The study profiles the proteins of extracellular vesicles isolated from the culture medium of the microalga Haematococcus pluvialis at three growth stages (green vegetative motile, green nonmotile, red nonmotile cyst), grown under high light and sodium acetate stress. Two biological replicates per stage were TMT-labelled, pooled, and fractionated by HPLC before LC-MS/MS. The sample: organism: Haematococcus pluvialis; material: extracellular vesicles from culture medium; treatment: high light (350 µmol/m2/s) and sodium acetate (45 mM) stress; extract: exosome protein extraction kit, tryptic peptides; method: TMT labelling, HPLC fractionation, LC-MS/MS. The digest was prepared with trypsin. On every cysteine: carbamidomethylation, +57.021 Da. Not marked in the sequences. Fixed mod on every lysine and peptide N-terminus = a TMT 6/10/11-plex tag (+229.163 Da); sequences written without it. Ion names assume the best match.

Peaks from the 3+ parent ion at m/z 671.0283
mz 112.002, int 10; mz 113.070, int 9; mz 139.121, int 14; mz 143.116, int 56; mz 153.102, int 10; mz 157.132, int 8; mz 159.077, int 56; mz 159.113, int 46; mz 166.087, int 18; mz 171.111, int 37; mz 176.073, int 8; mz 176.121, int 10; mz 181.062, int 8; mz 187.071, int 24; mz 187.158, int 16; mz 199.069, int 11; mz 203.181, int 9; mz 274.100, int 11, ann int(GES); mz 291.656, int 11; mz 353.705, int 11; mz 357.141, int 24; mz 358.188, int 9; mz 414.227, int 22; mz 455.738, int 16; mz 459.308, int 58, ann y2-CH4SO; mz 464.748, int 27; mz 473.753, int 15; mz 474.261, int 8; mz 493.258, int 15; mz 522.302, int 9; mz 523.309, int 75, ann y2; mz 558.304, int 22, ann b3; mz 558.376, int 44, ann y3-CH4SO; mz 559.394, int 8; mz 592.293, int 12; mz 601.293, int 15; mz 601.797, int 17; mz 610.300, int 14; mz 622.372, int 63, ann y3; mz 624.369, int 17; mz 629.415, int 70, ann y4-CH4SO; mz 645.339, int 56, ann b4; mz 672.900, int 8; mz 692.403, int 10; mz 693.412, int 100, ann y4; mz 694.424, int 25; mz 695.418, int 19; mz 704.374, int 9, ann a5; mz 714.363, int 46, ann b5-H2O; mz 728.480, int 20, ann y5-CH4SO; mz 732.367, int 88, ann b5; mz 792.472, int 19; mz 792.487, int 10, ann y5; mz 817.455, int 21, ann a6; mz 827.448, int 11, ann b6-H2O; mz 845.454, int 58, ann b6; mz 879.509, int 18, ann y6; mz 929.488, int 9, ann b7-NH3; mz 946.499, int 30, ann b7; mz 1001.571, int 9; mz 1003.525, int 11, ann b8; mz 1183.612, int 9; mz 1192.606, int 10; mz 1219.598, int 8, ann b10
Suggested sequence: AEQSSLTGESVAVM(+15.99)K - secure
Formula: C79[13C]8H149N19[15N]2O30S
Intensity explained: 54%
Backbone bonds with an ion: 11 of 14
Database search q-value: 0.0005
Measured neutral mass: 2010.063 Da